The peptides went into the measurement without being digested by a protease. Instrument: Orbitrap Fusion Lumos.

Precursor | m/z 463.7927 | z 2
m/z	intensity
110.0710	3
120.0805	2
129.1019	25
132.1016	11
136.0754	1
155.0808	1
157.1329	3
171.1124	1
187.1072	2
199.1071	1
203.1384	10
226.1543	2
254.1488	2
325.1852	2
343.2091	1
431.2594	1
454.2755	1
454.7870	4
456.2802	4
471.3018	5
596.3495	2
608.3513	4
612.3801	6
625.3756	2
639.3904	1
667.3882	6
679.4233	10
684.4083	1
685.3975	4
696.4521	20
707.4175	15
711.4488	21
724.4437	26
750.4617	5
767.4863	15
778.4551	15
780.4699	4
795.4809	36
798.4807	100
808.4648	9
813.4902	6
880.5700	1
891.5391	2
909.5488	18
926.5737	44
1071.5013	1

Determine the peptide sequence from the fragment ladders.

Given a precursor m/z of 463.7927 and a charge of 2+, the neutral mass equals 925.571 Da.

The y ions, taken from the C-terminus, build up from water plus a proton (19.018):
y1 132.1016: +113.0838 = L/I
y2 203.1384: +71.0368 = A
y ion 456.2802: +253.1418 = maybe P + R; order not shown
y ion 612.3801: +156.0999 = R
y ion 711.4488: +99.0687 = V
y ion 798.4807: +87.0319 = S
Remainder from the last y ion to MH+: 128.10 = K

b ladder (N-terminus first), start = proton (1.007):
b ion 471.3018: +470.2945 = an unresolved gap
b ion 625.3756: +154.0738 = maybe G + P; order not shown
b ion 724.4437: +99.0681 = V
b ion 795.4809: +71.0372 = A
Gap between the last b ion and the whole peptide (MH+, less water): 113.09 = L/I

The steps fix KSVR<154.0738>VAL, where a mass stands for residues that they leave open. Mass does not tell L from I, so L stands for either.

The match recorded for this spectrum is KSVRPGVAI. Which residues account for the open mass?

154.0738 = PG (calculated 154.074)
Peptide mass: 925.571 Da (calculated).

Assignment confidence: almost certain, 99%
Peak assignments: 132.1016 (y1) | 203.1384 (y2) | 456.2802 (y5) | 612.3801 (y6) | 711.4488 (y7) | 798.4807 (y8) | 471.3018 (b4) | 625.3756 (b6) | 724.4437 (b7) | 795.4809 (b8) | 780.4699 (y8-H2O) | 199.1071 (b2-NH3) | 454.2755 (b4-NH3) | 608.3513 (b6-NH3) | 707.4175 (b7-NH3) | 778.4551 (b8-NH3) | 696.4521 (a7) | 767.4863 (a8) | 454.7870 (parent-H2O^2) | 926.5737 (parent) | 155.0808 (internal-PG) | 171.1124 (internal-VA) | 187.1072 (internal-SV) | 254.1488 (internal-PGV) | 325.1852 (internal-PGVA) | 343.2091 (internal-SVR)